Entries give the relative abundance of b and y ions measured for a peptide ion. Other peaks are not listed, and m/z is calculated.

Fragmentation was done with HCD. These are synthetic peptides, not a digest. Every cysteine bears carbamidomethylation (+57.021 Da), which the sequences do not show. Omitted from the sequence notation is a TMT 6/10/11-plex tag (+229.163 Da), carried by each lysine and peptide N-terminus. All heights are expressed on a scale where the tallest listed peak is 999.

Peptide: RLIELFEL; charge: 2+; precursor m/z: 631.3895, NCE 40
```text
132.102 Th, 120 "y1+"
371.245 Th, 999 "b4++"
386.271 Th, 80 "b1+"
427.787 Th, 440 "b5++"
499.355 Th, 30 "b2+"
501.321 Th, 340 "b6++"
565.842 Th, 250 "b7++"
612.439 Th, 40 "b3+"
741.482 Th, 460 "b4+"
854.566 Th, 240 "b5+"
1001.635 Th, 80 "b6+"
1130.677 Th, 30 "b7+"
```

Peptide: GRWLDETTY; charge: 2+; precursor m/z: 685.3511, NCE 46
```text
182.081 Th, 350 "y1+"
283.129 Th, 110 "y2+"
287.192 Th, 120 "b1+"
371.732 Th, 80 "b4++"
429.245 Th, 999 "b5++"
443.293 Th, 240 "b2+"
493.766 Th, 100 "b6++"
544.290 Th, 20 "b7++"
629.372 Th, 100 "b3+"
742.456 Th, 90 "b4+"
857.483 Th, 250 "b5+"
986.526 Th, 40 "b6+"
```

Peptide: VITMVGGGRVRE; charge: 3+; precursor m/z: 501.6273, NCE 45
```text
148.060 Th, 30 "y1+"
304.162 Th, 40 "y2+"
329.239 Th, 579 "b1+"
337.191 Th, 10 "y6++"
365.701 Th, 30 "y7++"
403.230 Th, 80 "y3+"
415.236 Th, 30 "y8++"
442.323 Th, 609 "b2+"
480.756 Th, 40 "y9++"
531.280 Th, 80 "y10++"
543.370 Th, 999 "b3+"
550.826 Th, 20 "b9++"
559.331 Th, 50 "y4+"
587.822 Th, 110 "y11++"
616.353 Th, 20 "y5+"
673.374 Th, 80 "y6+"
674.411 Th, 270 "b4+"
730.395 Th, 100 "y7+"
829.464 Th, 50 "y8+"
960.504 Th, 30 "y9+"
1061.552 Th, 30 "y10+"
```

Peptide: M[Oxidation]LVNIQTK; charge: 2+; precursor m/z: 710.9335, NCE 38
```text
376.276 Th, 999 "y1+"
377.206 Th, 629 "b1+"
477.323 Th, 979 "y2+"
490.290 Th, 330 "b2+"
589.358 Th, 250 "b3+"
605.382 Th, 979 "y3+"
703.401 Th, 430 "b4+"
718.466 Th, 519 "y4+"
816.485 Th, 120 "b5+"
832.509 Th, 879 "y5+"
931.577 Th, 490 "y6+"
944.544 Th, 60 "b6+"
1044.661 Th, 350 "y7+"
```

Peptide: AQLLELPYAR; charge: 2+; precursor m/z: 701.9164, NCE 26
```text
175.119 Th, 669 "y1+"
246.156 Th, 50 "y2+"
301.207 Th, 539 "b1+"
409.219 Th, 20 "y3+"
429.266 Th, 490 "b2+"
506.272 Th, 330 "y4+"
542.350 Th, 390 "b3+"
619.356 Th, 999 "y5+"
655.434 Th, 350 "b4+"
```

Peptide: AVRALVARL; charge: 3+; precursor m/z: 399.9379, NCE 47
```text
132.102 Th, 50 "y1+"
278.692 Th, 410 "b3++"
288.203 Th, 40 "y2+"
301.207 Th, 999 "b1+"
314.211 Th, 150 "b4++"
359.240 Th, 150 "y3+"
370.753 Th, 170 "b5++"
400.276 Th, 390 "b2+"
420.287 Th, 60 "b6++"
449.303 Th, 10 "y8++"
458.309 Th, 430 "y4+"
556.377 Th, 40 "b3+"
571.393 Th, 60 "y5+"
627.414 Th, 20 "b4+"
642.430 Th, 80 "y6+"
740.498 Th, 20 "b5+"
```

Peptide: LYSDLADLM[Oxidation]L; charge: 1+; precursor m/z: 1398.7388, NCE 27
```text
279.137 Th, 20 "y2+"
343.254 Th, 110 "b1+"
392.221 Th, 20 "y3+"
506.318 Th, 140 "b2+"
593.350 Th, 100 "b3+"
708.377 Th, 569 "b4+"
821.461 Th, 340 "b5+"
892.498 Th, 470 "b6+"
1007.525 Th, 999 "b7+"
1056.492 Th, 40 "y9+"
1120.609 Th, 689 "b8+"
1267.644 Th, 330 "b9+"
```

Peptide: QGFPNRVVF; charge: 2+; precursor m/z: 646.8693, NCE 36
```text
166.086 Th, 110 "y1+"
265.155 Th, 60 "y2+"
358.229 Th, 250 "b1+"
415.250 Th, 180 "b2+"
465.261 Th, 699 "b6++"
514.796 Th, 180 "b7++"
562.319 Th, 999 "b3+"
564.330 Th, 240 "b8++"
731.420 Th, 310 "y6+"
773.414 Th, 160 "b5+"
878.488 Th, 100 "y7+"
935.510 Th, 529 "y8+"
```

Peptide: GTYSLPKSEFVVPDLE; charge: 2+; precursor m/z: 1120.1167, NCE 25
```text
261.145 Th, 20 "y2+"
473.224 Th, 210 "y4+"
551.303 Th, 20 "b3+"
572.293 Th, 50 "y5+"
638.335 Th, 30 "b4+"
711.406 Th, 40 "b9++"
751.419 Th, 80 "b5+"
784.940 Th, 60 "b10++"
834.474 Th, 260 "b11++"
884.008 Th, 999 "b12++"
932.535 Th, 10 "b13++"
990.048 Th, 200 "b14++"
1046.590 Th, 100 "b15++"
1205.729 Th, 10 "b7+"
1488.815 Th, 10 "y11+"
1767.009 Th, 10 "b12+"
```

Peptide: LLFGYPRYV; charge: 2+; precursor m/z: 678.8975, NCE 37
```text
118.086 Th, 20 "y1+"
281.150 Th, 180 "y2+"
343.254 Th, 999 "b1+"
437.251 Th, 30 "y3+"
456.338 Th, 569 "b2+"
534.303 Th, 240 "y4+"
538.826 Th, 509 "b7++"
603.407 Th, 270 "b3+"
620.358 Th, 40 "b8++"
660.428 Th, 659 "b4+"
697.367 Th, 60 "y5+"
754.388 Th, 240 "y6+"
823.492 Th, 569 "b5+"
901.457 Th, 340 "y7+"
920.544 Th, 30 "b6+"
1014.541 Th, 400 "y8+"
```

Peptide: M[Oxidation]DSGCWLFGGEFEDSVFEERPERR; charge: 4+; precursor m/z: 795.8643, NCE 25
```text
175.119 Th, 40 "y1+"
331.220 Th, 10 "y2+"
421.733 Th, 10 "y6++"
627.962 Th, 20 "y15+++"
636.286 Th, 60 "b4+"
646.970 Th, 50 "y16+++"
652.839 Th, 100 "y10++"
695.992 Th, 290 "y17+++"
710.352 Th, 60 "y11++"
733.687 Th, 70 "y18+++"
774.874 Th, 60 "y12++"
842.459 Th, 10 "y6+"
848.408 Th, 200 "y13++"
912.929 Th, 80 "y14++"
941.440 Th, 280 "y15++"
969.951 Th, 959 "y16++"
982.396 Th, 460 "b6+"
1043.485 Th, 999 "y17++"
1095.480 Th, 260 "b7+"
1100.027 Th, 150 "y18++"
1193.067 Th, 30 "y19++"
1242.548 Th, 30 "b8+"
```

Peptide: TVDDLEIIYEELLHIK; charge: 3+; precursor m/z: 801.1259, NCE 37
```text
313.713 Th, 350 "y3++"
370.255 Th, 70 "y4++"
376.276 Th, 789 "y1+"
430.286 Th, 40 "b2+"
489.360 Th, 749 "y2+"
545.313 Th, 100 "b3+"
626.419 Th, 699 "y3+"
637.371 Th, 70 "y8++"
660.340 Th, 250 "b4+"
739.503 Th, 290 "y4+"
773.424 Th, 220 "b5+"
852.587 Th, 90 "y5+"
902.467 Th, 999 "b6+"
981.629 Th, 150 "y6+"
1015.551 Th, 769 "b7+"
1110.672 Th, 50 "y7+"
1128.635 Th, 460 "b8+"
1273.735 Th, 130 "y8+"
1291.698 Th, 40 "b9+"
1420.741 Th, 50 "b10+"
1549.783 Th, 100 "b11+"
```